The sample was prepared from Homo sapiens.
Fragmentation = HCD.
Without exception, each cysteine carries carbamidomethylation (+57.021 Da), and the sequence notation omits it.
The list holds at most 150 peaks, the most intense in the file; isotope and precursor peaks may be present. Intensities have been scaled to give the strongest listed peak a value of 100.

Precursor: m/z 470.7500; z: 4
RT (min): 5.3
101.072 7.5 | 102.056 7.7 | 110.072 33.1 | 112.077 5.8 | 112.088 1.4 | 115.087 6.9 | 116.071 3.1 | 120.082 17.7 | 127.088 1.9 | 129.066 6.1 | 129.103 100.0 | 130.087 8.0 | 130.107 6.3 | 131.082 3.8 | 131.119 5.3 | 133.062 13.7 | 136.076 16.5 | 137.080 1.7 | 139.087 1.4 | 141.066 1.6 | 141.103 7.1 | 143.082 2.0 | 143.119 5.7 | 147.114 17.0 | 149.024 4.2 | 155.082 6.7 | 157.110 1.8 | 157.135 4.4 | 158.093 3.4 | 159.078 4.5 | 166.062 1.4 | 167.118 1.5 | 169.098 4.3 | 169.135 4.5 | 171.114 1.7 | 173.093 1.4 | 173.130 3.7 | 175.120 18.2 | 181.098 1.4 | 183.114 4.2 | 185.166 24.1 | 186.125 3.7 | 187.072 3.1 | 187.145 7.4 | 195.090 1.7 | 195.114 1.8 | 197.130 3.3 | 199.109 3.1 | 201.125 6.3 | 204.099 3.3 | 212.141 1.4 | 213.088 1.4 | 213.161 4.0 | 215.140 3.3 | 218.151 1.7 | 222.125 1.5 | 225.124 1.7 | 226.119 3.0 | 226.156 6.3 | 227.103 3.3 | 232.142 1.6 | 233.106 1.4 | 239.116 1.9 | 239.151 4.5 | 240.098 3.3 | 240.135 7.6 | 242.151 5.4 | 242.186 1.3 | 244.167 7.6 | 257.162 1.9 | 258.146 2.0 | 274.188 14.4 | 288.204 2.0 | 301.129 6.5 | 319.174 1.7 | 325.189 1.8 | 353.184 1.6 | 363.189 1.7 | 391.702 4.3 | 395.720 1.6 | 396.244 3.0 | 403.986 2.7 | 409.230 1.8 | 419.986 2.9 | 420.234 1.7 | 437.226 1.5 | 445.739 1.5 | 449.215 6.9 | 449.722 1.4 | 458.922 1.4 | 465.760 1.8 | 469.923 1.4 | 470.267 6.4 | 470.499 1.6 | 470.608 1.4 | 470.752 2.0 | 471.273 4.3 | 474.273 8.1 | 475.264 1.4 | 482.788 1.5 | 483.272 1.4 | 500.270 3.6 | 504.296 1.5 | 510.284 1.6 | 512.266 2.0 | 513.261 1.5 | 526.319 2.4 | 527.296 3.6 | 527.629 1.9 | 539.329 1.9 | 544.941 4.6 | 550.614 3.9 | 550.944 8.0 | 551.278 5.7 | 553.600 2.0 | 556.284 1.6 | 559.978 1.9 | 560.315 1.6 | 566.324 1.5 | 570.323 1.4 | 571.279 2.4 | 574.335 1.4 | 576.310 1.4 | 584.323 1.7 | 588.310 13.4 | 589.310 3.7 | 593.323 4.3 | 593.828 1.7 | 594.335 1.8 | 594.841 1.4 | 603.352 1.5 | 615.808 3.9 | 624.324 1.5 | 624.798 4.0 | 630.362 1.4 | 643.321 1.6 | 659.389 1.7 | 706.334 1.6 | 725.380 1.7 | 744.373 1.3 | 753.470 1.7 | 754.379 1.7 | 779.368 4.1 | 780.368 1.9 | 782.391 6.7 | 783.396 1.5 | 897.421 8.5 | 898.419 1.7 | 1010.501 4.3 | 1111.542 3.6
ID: VLQKYHTIN(deam)GHNAEVR (99%)
Elemental formula: C82H130N26O25
Calculated mass: 1878.9700 Da
Explained intensity: 32%
Species: Homo sapiens
Precursor neutral mass: 1878.971 Da
Ions assigned:
110.072  imm. H
185.166  a2
175.120  y1
136.076  imm. Y
274.188  y2
588.310  y5
897.421  y8
474.273  y4
102.056  imm. E
101.072  imm. Q
449.215  y8++
782.391  y7
226.156  b4-H2O++
391.702  y7++
1010.501  y9
213.161  b2
624.798  y11++
615.808  y11-H2O++
589.310  y5 isotope
1111.542  y10
158.093  y1-NH3
571.279  y5-NH3
470.752  parent++++
257.162  y2-NH3
157.110  y1-H2O
363.189  y6++
137.080  imm. Y isotope
898.419  y8 isotope
725.380  y6
706.334  y12++
556.284  y10++
783.396  y7 isotope
112.088  imm. R-NH3